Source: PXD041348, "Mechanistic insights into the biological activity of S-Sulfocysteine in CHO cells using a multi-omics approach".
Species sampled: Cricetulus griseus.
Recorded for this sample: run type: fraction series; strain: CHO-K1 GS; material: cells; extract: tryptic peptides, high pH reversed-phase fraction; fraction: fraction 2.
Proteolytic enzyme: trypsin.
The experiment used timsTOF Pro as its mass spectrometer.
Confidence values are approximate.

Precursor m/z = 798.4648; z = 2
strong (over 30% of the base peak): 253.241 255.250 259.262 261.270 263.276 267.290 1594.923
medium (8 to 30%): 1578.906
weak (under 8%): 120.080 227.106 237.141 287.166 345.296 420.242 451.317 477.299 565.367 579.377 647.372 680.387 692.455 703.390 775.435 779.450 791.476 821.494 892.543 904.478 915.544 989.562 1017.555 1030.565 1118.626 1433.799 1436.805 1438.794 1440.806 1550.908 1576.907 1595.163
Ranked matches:
#1 (tmtpro)-DLNQEIQK(tmtpro) | high, 90%
Modifications: a TMTpro tag on the N-terminus and a TMTpro tag on K8
Calculated monoisotopic mass: 1594.9176 Da
Mass error: -1.6 ppm
Explained intensity: 4%
Bond coverage: 6 of 7
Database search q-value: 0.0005
Precursor neutral mass: 1594.915 Da
Stretches of unproven order: L2-N3
Explained peaks:
420.24: b1
451.32: y1
579.38: y2
647.37: b3
692.46: y3
775.44: b4
821.49: y4
904.48: b5
989.56: a6
1017.56: b6